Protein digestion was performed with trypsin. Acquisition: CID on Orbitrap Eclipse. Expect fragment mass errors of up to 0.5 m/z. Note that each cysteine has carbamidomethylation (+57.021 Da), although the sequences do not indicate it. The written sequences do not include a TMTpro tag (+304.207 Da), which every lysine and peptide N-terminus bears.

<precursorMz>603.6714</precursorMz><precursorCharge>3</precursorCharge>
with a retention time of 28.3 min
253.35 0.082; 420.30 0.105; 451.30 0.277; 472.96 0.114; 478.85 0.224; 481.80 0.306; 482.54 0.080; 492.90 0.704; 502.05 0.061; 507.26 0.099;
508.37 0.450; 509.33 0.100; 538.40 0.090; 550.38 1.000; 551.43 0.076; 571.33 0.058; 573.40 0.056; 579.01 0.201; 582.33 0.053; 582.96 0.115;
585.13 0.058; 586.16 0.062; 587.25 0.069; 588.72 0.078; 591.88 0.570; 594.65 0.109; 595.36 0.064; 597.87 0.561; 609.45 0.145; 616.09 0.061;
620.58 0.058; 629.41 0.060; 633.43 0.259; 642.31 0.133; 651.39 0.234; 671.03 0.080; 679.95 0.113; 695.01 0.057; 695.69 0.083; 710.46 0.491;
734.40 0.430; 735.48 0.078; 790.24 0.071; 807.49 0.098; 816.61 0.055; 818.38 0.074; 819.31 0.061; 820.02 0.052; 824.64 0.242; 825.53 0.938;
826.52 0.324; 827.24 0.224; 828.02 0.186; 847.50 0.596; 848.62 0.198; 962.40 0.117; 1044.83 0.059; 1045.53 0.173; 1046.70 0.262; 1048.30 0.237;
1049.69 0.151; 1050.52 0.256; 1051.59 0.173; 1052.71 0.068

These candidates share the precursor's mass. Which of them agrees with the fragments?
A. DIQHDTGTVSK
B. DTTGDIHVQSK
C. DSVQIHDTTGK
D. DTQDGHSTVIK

Option C: DSVQIHDTTGK.

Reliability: 99%
Interpreted peaks: 420.30 b1; 451.30 y1; 472.96 y6-H2O^2; 481.80 y6^2; 492.90 b6^2; 507.26 b2; 508.37 y2; 509.33 y2 iso1; 538.40 y7^2; 550.38 b7^2; 591.88 b8-H2O^2; 597.87 p-H2O^3; 609.45 y3; 642.31 b9-H2O^2; 651.39 b9^2; 671.03 b10-H2O^2; 679.95 b10^2; 695.69 y10^2; 710.46 y4; 734.40 b4; 735.48 b4 iso1; 807.49 y5-H2O; 825.53 y5; 826.52 y5 iso1; 847.50 b5; 848.62 b5 iso1; 962.40 y6